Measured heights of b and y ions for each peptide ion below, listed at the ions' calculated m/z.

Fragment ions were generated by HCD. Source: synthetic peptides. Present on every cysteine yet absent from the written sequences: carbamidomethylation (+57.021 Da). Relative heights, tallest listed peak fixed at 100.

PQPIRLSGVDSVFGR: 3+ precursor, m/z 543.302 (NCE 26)
(226.119 : 27) b2
(379.209 : 1) y3
(532.298 : 1) b10²⁺
(565.309 : 2) y5
(680.336 : 2) y6
(701.894 : 100) y13²⁺
(765.923 : 4) y14²⁺

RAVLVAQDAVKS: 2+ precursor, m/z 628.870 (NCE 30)
(234.145 : 70) y2
(305.705 : 5) b6²⁺
(327.214 : 2) b3
(333.213 : 9) y3
(369.735 : 7) b7²⁺
(404.250 : 12) y4
(427.248 : 30) b8²⁺
(440.298 : 7) b4
(462.767 : 16) b9²⁺
(519.277 : 2) y5
(539.366 : 28) b5
(610.404 : 12) b6
(718.373 : 5) y7
(738.462 : 7) b7
(853.489 : 37) b8
(924.526 : 51) b9
(1023.595 : 100) b10

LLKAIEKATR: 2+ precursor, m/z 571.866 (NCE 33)
(175.119 : 20) y1
(227.175 : 9) b2
(276.167 : 3) y2
(347.204 : 9) y3
(355.270 : 4) b3
(359.216 : 3) y6²⁺
(394.735 : 8) y7²⁺
(426.307 : 21) b4
(458.782 : 100) y8²⁺
(475.299 : 18) y4
(515.324 : 31) y9²⁺
(539.392 : 4) b5
(604.341 : 35) y5
(668.434 : 2) b6
(717.425 : 50) y6
(788.462 : 98) y7
(916.557 : 51) y8
(1029.641 : 3) y9

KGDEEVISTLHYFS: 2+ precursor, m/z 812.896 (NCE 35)
(186.124 : 9) b2
(253.118 : 17) y2
(386.198 : 7) b7²⁺
(416.182 : 5) y3
(429.714 : 2) b8²⁺
(430.193 : 24) b4
(553.241 : 35) y4
(559.236 : 20) b5
(605.309 : 100) b11²⁺
(658.304 : 37) b6
(666.325 : 5) y5
(686.841 : 23) b12²⁺
(760.375 : 5) b13²⁺
(767.372 : 3) y6
(771.388 : 31) b7
(854.404 : 8) y7
(858.420 : 9) b8
(959.468 : 32) b9
(967.488 : 5) y8
(1066.557 : 2) y9
(1072.552 : 87) b10
(1195.599 : 1) y10
(1209.611 : 9) b11

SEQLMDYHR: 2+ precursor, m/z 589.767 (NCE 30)
(175.119 : 19) y1
(217.082 : 42) b2
(312.178 : 13) y2
(345.140 : 51) b3
(361.158 : 3) y5²⁺
(417.700 : 3) y6²⁺
(458.225 : 16) b4
(475.241 : 36) y3
(481.729 : 13) y7²⁺
(546.251 : 5) y8²⁺
(590.268 : 72) y4
(704.292 : 5) b6
(721.309 : 100) y5
(834.393 : 74) y6
(962.451 : 37) y7
(1004.414 : 1) b8